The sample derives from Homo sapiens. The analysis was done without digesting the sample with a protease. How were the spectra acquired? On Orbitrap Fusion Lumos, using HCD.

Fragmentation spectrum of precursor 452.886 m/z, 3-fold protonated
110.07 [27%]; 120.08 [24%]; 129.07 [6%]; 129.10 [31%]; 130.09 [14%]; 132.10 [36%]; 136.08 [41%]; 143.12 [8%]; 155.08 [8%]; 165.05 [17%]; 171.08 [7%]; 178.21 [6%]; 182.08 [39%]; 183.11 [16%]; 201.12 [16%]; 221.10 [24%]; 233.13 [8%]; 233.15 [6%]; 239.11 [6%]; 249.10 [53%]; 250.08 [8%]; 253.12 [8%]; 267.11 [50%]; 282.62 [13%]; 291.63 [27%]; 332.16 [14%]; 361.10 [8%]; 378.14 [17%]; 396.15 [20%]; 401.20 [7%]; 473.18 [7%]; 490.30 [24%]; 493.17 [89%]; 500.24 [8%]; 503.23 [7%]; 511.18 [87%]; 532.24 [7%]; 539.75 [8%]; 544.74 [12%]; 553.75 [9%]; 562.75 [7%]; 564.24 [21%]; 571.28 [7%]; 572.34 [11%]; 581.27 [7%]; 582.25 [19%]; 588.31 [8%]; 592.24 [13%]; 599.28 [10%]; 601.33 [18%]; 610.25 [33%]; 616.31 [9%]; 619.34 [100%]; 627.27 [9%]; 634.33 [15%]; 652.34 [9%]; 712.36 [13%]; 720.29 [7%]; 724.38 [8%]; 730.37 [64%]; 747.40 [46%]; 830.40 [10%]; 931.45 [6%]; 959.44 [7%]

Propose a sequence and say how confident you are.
{"EHEDVQERTTL": 0.99}

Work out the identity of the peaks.
110.07,imm(H)
132.10,y1
233.15,y2
239.11,a2
249.10,b2-H2O
267.11,b2
378.14,b3-H2O
396.15,b3
490.30,y4
493.17,b4-H2O
503.23,b8-H2O++
511.18,b4
553.75,b9-H2O++
562.75,b9++
582.25,a5
592.24,b5-H2O
601.33,y5-H2O
610.25,b5
619.34,y5
720.29,b6-H2O
730.37,y6-NH3
747.40,y6

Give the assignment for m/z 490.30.
That peak, m/z 490.30, is y4: the last 4 residues (RTTL), charge 1+.